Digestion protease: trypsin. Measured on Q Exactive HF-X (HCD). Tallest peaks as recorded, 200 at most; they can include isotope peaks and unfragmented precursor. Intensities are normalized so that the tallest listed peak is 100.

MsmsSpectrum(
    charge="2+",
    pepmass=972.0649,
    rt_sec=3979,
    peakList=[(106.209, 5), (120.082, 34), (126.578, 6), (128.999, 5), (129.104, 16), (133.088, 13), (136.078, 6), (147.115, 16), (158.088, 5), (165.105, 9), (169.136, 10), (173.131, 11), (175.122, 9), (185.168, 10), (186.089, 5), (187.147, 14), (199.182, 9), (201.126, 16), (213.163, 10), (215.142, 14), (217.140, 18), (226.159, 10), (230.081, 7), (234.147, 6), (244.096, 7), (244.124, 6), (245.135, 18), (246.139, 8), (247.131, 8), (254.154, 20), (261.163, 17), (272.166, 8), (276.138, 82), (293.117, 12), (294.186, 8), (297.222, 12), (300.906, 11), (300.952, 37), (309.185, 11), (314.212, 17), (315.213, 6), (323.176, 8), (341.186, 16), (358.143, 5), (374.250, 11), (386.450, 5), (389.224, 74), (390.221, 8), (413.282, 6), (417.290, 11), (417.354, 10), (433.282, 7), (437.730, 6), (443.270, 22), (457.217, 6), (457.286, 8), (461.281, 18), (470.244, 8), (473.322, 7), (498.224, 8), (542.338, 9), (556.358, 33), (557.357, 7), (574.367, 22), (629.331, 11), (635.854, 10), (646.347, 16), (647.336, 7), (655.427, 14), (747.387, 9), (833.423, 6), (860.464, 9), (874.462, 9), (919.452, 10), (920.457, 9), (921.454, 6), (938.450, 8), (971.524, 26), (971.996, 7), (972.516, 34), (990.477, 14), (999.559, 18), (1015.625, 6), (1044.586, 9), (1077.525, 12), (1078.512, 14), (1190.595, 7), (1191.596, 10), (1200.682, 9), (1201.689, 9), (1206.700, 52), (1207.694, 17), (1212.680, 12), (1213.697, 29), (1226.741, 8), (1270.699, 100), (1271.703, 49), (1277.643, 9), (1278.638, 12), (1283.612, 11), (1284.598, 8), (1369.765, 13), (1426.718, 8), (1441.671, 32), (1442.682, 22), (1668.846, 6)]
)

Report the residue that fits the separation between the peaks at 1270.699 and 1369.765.
For a gap of 99.066, the match is valine (V), with residue mass 99.068.

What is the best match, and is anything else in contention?
TVLFLVPEIALTPQM(ox)VR (99%)

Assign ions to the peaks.
1270.699 (y11), 1206.700 (y11-CH4SO), 1271.703 (y11 iso1), 120.082 (immonium F), 556.358 (b5-H2O), 443.270 (b4-H2O), 574.367 (b5), 461.281 (b4), 1207.694 (y11-CH4SO iso1), 314.212 (b3), 646.347 (y5), 201.126 (b2), 655.427 (b6-H2O), 1369.765 (y12), 374.250 (int. LFL), 173.131 (a2), 635.854 (y11++), 175.122 (y1), 747.387 (y6), 457.286 (int. FLVP), 557.357 (b5-H2O iso1), 473.322 (int. VLFL), 315.213 (b3 iso1)